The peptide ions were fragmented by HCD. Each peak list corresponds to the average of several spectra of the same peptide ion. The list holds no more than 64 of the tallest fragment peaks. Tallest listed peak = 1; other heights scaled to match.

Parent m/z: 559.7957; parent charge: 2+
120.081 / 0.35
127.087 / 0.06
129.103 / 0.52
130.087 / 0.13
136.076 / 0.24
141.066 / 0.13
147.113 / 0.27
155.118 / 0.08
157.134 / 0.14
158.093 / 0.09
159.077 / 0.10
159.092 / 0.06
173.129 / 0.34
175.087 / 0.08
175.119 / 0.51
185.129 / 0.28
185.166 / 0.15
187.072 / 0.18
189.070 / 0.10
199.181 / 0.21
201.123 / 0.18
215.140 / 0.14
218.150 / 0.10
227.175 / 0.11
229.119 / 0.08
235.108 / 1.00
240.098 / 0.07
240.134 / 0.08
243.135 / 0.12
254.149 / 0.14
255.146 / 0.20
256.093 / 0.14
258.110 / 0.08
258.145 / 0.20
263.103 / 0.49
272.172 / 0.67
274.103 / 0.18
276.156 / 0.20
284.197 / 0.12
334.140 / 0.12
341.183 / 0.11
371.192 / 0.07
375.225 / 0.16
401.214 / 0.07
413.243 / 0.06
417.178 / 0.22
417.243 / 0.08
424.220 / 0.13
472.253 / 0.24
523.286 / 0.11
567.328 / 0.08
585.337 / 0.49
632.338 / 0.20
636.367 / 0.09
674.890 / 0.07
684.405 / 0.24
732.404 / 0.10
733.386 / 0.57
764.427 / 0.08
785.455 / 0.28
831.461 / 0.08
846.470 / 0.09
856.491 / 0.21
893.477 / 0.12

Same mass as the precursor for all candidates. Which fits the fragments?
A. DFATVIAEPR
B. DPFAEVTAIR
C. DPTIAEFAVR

A
Matched fragment ions of the b and y series: 10 for A, 1 for B and 1 for C.

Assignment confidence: secure
Marked peaks: 120.081 imm(F); 157.134 int IA-28; 158.093 y1-17; 173.129 int TV-28; 175.119 y1; 185.129 int IA; 201.123 int TV; 235.108 a2; 255.146 y2-17; 263.103 b2; 272.172 y2; 284.197 int VIA; 334.140 b3; 401.214 y3; 413.243 int VIAE; 417.178 b4-18; 472.253 y4; 567.328 y5-18; 585.337 y5; 684.405 y6; 785.455 y7; 856.491 y8